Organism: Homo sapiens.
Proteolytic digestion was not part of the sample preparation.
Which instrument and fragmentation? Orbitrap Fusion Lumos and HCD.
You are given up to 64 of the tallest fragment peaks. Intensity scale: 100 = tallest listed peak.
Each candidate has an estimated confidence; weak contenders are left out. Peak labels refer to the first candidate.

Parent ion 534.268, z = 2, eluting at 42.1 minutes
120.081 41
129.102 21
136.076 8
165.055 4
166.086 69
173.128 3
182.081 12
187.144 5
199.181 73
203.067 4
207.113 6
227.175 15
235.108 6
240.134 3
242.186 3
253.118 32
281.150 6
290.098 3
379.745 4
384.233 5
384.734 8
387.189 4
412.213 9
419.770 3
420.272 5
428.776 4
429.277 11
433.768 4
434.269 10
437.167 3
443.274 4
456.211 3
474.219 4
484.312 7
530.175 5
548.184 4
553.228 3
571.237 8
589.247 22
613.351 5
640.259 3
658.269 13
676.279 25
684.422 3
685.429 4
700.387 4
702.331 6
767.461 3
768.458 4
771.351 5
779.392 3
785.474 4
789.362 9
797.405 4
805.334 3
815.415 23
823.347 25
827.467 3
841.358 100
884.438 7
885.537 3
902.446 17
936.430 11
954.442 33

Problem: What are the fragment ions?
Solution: 120.081 Imm-F, 166.086 y1, 199.181 a2, 203.067 internal SD, 227.175 b2, 235.108 y2-H2O, 242.186 internal IK, 253.118 y2, 290.098 internal SDS, 387.189 internal KEE, 437.167 y4-H2O, 474.219 internal KEES, 484.312 b4, 613.351 b5, 700.387 b6, 797.405 b7-H2O, 815.415 b7, 823.347 y7-H2O, 841.358 y7, 884.438 b8-H2O, 902.446 b8, 936.430 y8-H2O, 954.442 y8

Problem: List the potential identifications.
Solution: IIKEESDSF - very high, 99%

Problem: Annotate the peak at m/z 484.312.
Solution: You are looking at b4 at m/z 484.312, which corresponds to the first 4 residues (IIKE), charge 1+.